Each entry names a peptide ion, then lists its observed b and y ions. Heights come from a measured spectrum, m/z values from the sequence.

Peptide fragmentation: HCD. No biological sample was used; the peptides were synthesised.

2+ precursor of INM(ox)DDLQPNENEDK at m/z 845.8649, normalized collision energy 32
147.113	2	y1
228.134	9	b2
262.140	6	y2
375.170	5	b3
391.182	2	y3
490.197	3	b4
505.225	11	y4
605.224	10	b5
634.268	6	y5
718.308	3	b6
748.311	6	y6
845.364	100	y7
846.366	22	b7
973.422	5	y8
1086.506	7	y9
1201.533	5	y10
1316.560	8	y11
1463.595	2	y12

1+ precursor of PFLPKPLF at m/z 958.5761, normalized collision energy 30
245.128	35	b2
279.170	2	y2
358.213	20	b3
376.223	100	y3
455.265	10	b4
504.318	11	y4
583.360	15	b5
601.371	71	y5
680.413	4	b6
714.455	11	y6
793.497	9	b7

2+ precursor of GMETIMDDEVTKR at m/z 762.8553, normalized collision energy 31
175.119	11	y1
189.069	22	b2
303.214	2	y2
318.112	13	b3
404.262	7	y3
419.159	20	b4
497.237	9	y8 2+
503.330	8	y4
532.244	3	b5
553.779	7	y9 2+
604.303	13	y10 2+
632.373	13	y5
668.824	12	y11 2+
734.345	2	y12 2+
747.400	18	y6
862.427	40	y7
993.467	100	y8
1106.551	32	y9
1207.599	21	y10
1336.641	8	y11

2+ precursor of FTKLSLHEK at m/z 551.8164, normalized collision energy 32
147.113	16	y1
249.123	23	b2
276.155	20	y2
377.218	7	b3
413.214	26	y3
414.242	10	b7 2+
427.758	62	y7 2+
478.282	43	y8 2+
490.302	15	b4
526.298	11	y4
577.334	4	b5
613.330	66	y5
690.419	6	b6
726.414	100	y6
827.477	12	b7
854.509	67	y7
955.557	17	y8

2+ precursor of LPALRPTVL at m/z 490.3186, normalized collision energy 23
132.102	5	y1
211.144	7	b2
231.170	2	y2
282.181	3	b3
424.771	12	b8 2+
429.271	3	y4
433.777	100	y8 2+
551.366	2	b5
585.372	2	y5
698.456	4	y6
749.467	1	b7
769.493	14	y7
848.535	3	b8
866.546	7	y8

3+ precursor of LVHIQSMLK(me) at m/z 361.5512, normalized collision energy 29
161.128	47	y1
274.213	53	y2
350.219	74	b3
405.253	25	y3
435.747	86	y7 2+
463.303	10	b4
485.281	11	y8 2+
492.285	100	y4
591.361	16	b5
620.344	46	y5
733.428	97	y6
870.487	3	y7

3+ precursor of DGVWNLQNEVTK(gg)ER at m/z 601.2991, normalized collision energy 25
173.056	8	b2
175.119	6	y1
272.124	24	b3
304.162	8	y2
324.177	5	y4 2+
373.711	4	y5 2+
458.203	5	b4
495.254	5	y7 2+
546.299	6	y3
559.283	13	y8 2+
572.246	3	b5
615.826	22	y9 2+
647.347	38	y4
672.847	30	y10 2+
685.330	6	b6
746.416	23	y5
765.887	100	y11 2+
813.389	3	b7
815.421	6	y12 2+
875.458	8	y6
989.501	19	y7
1056.474	4	b9
1117.560	7	y8
1230.644	4	y9

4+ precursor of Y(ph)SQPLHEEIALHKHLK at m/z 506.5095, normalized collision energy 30
147.113	13	y1
260.197	9	y2
331.069	18	b2
331.708	7	y5 2+
388.250	6	y6 2+
397.256	14	y3
452.258	20	y11 3+
459.128	15	b3
489.953	4	y12 3+
522.303	100	y13 3+
525.351	8	y4
594.000	8	y15 3+
609.354	14	y10 2+
662.410	14	y5
677.883	50	y11 2+
734.425	12	y12 2+
775.494	7	y6
782.952	41	y13 2+
846.531	5	y7

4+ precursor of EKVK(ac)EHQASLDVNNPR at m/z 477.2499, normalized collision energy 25
136.589	1	y2 2+
175.119	2	y1
250.632	3	y4 2+
272.172	24	y2
300.167	3	y5 2+
386.215	23	y3
436.558	1	b11 3+
461.243	1	b7 2+
496.762	3	b8 2+
500.258	45	y4
540.278	18	b9 2+
596.820	10	b10 2+
599.326	7	y5
654.333	100	b11 2+
703.867	11	b12 2+
714.353	4	y6
760.889	10	b13 2+

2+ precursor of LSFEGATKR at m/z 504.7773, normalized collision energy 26
175.119	9	y1
201.123	23	b2
266.664	1	y5 2+
303.214	2	y2
331.185	5	y6 2+
348.192	3	b3
404.262	6	y3
404.719	100	y7 2+
448.235	85	y8 2+
475.299	7	y4
477.234	9	b4
532.320	69	y5
605.293	1	b6
661.363	48	y6
808.431	56	y7
834.436	1	b8
895.463	29	y8

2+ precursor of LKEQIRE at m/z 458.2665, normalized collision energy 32
242.186	5	b2
304.162	4	y2
371.229	3	b3
401.725	33	y6 2+
417.246	5	y3
545.304	24	y4
674.347	100	y5
802.442	16	y6